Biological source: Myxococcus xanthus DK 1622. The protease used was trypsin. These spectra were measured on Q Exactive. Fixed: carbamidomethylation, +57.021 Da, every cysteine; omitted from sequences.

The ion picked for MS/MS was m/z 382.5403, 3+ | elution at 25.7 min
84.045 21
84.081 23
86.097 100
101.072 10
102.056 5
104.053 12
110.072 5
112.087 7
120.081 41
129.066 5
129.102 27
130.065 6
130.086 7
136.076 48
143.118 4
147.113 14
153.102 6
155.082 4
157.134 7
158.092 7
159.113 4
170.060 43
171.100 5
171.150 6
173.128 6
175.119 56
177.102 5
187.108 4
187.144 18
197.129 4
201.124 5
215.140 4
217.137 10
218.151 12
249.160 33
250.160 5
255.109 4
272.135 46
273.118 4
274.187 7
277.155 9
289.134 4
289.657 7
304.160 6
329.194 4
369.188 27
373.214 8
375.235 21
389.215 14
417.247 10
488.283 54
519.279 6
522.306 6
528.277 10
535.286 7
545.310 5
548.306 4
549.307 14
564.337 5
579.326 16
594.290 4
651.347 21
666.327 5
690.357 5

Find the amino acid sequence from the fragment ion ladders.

The precursor appears at m/z 382.5403 with charge 3+; its neutral mass is 1144.599 Da.

Start at 19.018 (water plus a proton) and follow the y series from the C-terminus:
y1 175.119: +156.101 = R
y2 274.187: +99.068 = V
y3 375.235: +101.048 = T
y4 522.306: +147.071 = F
y5 579.326: +57.020 = G
From the last y ion up to MH+: 566.28 = a gap (residues unknown)

b-ion ladder, read starting at the N-terminus, from a single proton (1.007):
b2 272.135: +271.128 = perhaps D + R (order unknown)
b3 369.188: +97.053 = P

b 369.188 plus y 579.326 differs from the neutral mass plus two protons by 198.10 = perhaps P + T (order unknown)

So far the sequence reads <gap 271.128>P<gap 198.10>GFTVR, with masses in place of the unread parts.

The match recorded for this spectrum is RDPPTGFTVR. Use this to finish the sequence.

RD weighs 271.128, for the gap of 271.128.
PT weighs 198.100, for the gap of 198.10.
The whole peptide comes to 1144.599 Da, against 1144.599 measured.

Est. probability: 99%
Explained peaks: 112.09 is imm R-NH3; 120.08 is imm F; 158.09 is y1-NH3; 175.12 is y1; 255.11 is b2-NH3; 272.14 is b2; 274.19 is y2; 369.19 is b3; 375.24 is y3; 389.22 is y7^2; 522.31 is y4; 579.33 is y5